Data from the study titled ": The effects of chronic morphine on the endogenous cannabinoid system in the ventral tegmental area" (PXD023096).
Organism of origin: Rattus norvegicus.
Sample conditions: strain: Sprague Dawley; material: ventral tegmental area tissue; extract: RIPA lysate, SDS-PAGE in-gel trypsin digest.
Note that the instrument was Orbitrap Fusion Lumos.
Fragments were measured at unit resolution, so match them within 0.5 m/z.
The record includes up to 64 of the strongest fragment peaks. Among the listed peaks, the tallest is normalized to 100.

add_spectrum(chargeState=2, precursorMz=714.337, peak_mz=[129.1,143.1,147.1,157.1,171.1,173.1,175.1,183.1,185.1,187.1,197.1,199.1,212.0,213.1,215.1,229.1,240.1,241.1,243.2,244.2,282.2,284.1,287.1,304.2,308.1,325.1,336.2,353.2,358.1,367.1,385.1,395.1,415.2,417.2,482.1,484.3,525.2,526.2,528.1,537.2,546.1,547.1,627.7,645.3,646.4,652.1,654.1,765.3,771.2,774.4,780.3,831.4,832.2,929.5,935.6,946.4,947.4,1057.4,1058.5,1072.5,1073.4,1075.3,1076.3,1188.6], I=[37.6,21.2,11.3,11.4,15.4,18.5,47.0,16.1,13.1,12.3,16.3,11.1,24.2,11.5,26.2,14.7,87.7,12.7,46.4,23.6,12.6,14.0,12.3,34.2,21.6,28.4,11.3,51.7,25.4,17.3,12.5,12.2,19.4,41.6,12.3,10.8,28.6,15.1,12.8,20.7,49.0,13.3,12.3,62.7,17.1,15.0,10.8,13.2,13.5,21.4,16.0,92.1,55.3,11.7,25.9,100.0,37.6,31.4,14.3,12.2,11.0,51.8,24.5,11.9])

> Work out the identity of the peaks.
175.1: y1; 304.2: y2; 417.2: y3; 546.1: y4; 645.3: y5; 774.4: y6; 831.4: y7; 946.4: y8; 1075.3: y9; 1188.6: y10; 240.1: b2; 353.2: b3; 482.1: b4; 157.1: y1-H2O; 287.1: y2-NH3; 336.2: b3-NH3; 765.3: b7-H2O; 212.0: a2; 325.1: a3; 547.1: y4 isotope; 646.4: y5 isotope; 832.2: y7 isotope; 947.4: y8 isotope; 1076.3: y9 isotope

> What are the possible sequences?
1. [-17.0265]-QQLEDGEVEIER, probability 99%